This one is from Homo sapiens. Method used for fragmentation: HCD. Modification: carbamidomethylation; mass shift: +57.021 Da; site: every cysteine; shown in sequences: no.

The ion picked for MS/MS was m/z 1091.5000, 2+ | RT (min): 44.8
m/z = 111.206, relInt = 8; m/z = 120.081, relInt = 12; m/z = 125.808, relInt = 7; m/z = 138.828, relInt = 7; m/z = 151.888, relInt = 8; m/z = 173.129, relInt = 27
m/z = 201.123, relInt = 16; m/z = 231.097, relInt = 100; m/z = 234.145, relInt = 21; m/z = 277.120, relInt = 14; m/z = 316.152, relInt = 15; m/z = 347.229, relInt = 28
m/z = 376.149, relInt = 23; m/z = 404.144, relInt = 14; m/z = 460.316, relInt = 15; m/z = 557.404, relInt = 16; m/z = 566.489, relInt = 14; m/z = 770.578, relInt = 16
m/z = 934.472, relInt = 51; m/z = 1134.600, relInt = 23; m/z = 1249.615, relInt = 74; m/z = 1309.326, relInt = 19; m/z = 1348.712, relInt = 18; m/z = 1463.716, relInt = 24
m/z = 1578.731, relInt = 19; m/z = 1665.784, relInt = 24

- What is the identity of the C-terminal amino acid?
  K = lysine.

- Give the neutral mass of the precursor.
  Mass (neutral) 2180.985 Da, computed as (m/z − 1.00728) × 2.

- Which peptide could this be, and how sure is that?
  * SLDSNSDDVDSLTDEEILSK (confidence 0.99)

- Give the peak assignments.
  m/z 173.13: a2
m/z 201.12: b2
m/z 234.15: y2
m/z 316.15: b3
m/z 347.23: y3
m/z 404.14: int(DSNS)
m/z 460.32: y4
m/z 934.47: y8
m/z 1134.60: y10
m/z 1249.62: y11
m/z 1463.72: y13
m/z 1578.73: y14
m/z 1665.78: y15